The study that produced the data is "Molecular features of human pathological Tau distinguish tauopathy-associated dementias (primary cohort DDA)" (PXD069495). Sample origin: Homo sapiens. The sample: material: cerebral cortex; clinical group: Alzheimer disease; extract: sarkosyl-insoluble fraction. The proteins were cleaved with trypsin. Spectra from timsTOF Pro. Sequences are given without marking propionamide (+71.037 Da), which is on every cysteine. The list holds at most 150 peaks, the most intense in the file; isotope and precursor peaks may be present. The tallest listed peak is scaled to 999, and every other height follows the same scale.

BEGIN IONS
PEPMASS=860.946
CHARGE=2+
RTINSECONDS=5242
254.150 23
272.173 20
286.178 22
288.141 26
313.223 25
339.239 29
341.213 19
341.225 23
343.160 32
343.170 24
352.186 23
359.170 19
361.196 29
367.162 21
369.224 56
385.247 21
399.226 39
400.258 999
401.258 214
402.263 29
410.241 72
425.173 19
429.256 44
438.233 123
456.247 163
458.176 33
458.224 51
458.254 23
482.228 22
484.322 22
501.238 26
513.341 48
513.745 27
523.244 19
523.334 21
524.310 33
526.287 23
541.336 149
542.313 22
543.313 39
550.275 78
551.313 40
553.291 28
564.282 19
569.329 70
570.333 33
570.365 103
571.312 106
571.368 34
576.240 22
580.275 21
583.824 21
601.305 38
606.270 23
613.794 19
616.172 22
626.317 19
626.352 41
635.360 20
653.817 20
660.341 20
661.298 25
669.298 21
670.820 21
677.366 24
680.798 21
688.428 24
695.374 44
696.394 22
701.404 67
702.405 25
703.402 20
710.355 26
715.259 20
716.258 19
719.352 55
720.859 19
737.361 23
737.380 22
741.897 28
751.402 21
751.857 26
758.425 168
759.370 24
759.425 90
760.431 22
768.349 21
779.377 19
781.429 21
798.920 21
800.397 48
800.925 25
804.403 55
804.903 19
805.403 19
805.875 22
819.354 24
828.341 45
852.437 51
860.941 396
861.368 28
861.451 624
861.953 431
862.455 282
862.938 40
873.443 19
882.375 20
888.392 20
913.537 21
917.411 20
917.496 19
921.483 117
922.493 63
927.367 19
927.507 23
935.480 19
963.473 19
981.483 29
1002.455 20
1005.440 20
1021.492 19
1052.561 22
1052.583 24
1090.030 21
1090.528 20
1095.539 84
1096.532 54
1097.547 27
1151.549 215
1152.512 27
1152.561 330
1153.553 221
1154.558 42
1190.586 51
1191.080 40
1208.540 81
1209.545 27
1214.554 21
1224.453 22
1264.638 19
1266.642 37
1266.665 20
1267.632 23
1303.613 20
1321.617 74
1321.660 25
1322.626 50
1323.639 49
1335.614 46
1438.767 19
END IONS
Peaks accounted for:
y4+	400.258
y5+	513.341
y6+	570.365
y7+	701.404
y8+	758.425
y9+	921.483
y10+	1095.539
y11+	1152.561
y14++	719.352
y16++	804.403
b4+	341.213
b5+	456.247
b6+	569.329
b7+	626.352
b8+	800.397
b9+	963.473
b12+	1208.540
b13+	1321.617
y3-NH3+	286.178
y14-H2O++	710.355
b5-H2O+	438.233
b6-H2O+	551.313
b13-H2O+	1303.613
a4+	313.223
a6+	541.336
prec-NH3++	852.437
prec++	860.941
int. PVG	254.150
int. GLGD	343.160
int. LGDL	399.226
y4+ isotope	401.258
y4+ 2nd isotope	402.263
b6+ isotope	570.333
y6+ isotope	571.368
y7+ isotope	702.405
y7+ 2nd isotope	703.402
y8+ isotope	759.425
y8+ 2nd isotope	760.431
y16++ isotope	804.903
y16++ 2nd isotope	805.403
prec++ isotope	861.451
prec++ 2nd isotope	861.953
prec++ 3rd isotope	862.455
y9+ isotope	922.493
b12+ isotope	1209.545
b13+ isotope	1322.626
b13+ 2nd isotope	1323.639
Candidates, best first:
  LGLGDLGCYGMGIPVGK | near certain
Elemental formula: C76H125N19O22S2
Calculated monoisotopic mass: 1719.8688 Da
Share of listed intensity explained: 63%
Backbone bonds with an ion: 12 of 16
Stretches of unproven order: G2-L3, P14-K17